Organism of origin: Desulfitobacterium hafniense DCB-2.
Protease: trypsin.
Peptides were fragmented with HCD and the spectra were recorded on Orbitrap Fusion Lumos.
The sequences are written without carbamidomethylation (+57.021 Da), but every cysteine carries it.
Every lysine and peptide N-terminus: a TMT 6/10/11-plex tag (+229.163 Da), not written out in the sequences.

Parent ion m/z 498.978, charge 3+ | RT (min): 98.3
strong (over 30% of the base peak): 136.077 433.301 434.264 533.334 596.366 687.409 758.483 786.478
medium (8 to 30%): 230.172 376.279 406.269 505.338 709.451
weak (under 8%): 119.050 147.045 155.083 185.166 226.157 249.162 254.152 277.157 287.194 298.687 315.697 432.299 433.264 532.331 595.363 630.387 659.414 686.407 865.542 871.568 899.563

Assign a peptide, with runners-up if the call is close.
GFVPGVIYGK, probability 0.99

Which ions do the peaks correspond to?
687.409 [b5]; 433.301 [y2]; 596.366 [y3]; 533.334 [b3]; 786.478 [b6]; 136.077 [immonium Y]; 434.264 [b2]; 758.483 [a6]; 505.338 [a3]; 230.172 [cleaved tag]; 376.279 [y1]; 709.451 [y4]; 406.269 [a2]; 659.414 [a5]; 155.083 [internal-PG]; 249.162 [internal-IY-CO]; 899.563 [b7]; 287.194 [b1]; 254.152 [internal-VPG]; 630.387 [b4]; 298.687 [y3++]; 865.542 [y6]; 871.568 [a7]; 277.157 [internal-IY]

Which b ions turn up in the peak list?
b1, b2, b3, b4, b5, b6 and b7.